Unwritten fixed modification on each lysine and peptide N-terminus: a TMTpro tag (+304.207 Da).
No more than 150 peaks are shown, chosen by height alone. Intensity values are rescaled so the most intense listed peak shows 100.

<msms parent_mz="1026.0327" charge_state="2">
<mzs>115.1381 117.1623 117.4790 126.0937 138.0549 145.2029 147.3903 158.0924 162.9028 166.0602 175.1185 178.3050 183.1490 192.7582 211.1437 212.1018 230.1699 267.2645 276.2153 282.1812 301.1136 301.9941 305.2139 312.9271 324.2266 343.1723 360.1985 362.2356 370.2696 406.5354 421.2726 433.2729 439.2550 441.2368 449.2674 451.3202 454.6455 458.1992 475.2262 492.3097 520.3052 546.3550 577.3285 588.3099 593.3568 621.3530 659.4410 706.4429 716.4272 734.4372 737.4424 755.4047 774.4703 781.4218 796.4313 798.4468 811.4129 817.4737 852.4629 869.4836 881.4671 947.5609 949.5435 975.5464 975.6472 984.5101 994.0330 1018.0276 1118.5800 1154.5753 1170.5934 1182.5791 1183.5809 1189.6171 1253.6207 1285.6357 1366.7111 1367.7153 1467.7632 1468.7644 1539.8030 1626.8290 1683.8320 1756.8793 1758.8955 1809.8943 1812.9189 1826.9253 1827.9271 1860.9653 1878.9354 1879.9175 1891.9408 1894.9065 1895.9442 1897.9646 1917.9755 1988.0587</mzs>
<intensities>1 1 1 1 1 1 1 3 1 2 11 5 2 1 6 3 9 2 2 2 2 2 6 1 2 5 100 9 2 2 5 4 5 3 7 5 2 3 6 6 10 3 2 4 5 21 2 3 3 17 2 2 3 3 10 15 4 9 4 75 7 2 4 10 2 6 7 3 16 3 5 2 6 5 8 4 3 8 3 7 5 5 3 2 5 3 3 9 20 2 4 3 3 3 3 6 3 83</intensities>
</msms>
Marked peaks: {"360.20": "y4+", "869.48": "y9+", "621.35": "b4+", "734.44": "b5+", "1118.58": "b8-CH4SO+", "798.45": "y8+", "175.12": "y1+", "520.31": "b3+", "817.47": "b6-CH4SO+", "362.24": "b1+", "1253.62": "b9+", "449.27": "b2+", "881.47": "b6+", "994.03": "precursor-CH4SO++", "475.23": "y5+", "211.14": "internal PL", "305.21": "intact tag", "984.51": "y10+", "492.31": "a3+", "421.27": "a2+", "439.26": "internal PLLD", "1170.59": "y11+", "593.36": "a4+", "1189.62": "b9-CH4SO+", "343.17": "y4-NH3+", "852.46": "y9-NH3+", "588.31": "y6+", "706.44": "a5+", "1467.76": "y14-CH4SO+", "781.42": "y8-NH3+", "158.09": "y1-NH3+", "1366.71": "y13-CH4SO+", "458.20": "y5-NH3+", "716.43": "b5-H2O+", "282.18": "internal APL", "1182.58": "b8+", "301.11": "internal DGGA", "324.23": "internal PLL", "183.15": "internal PL-CO"}
Interpretation: GSATLM(ox)WDAPLLDGGAR
How sure: 0.99
Formula: C83[13C]7H144N22[15N]2O28S | Monoisotopic mass: 2050.0478 Da | Mass error: +1.5 ppm | Explained intensity: 58% | Bonds covered: 13 of 16 | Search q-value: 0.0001 | Precursor neutral mass: 2050.051 Da | Residues the ladder does not order: P10-L11, G14-A16

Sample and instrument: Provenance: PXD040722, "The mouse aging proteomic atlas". The biological material was derived from Mus musculus. Experimental condition: strain: C57BL/6J; genotype: wild type; mixed in run: ages 6, 15, 24 and 30 months. The protein sample was treated with trypsin for digestion. These spectra were measured on Orbitrap Fusion Lumos.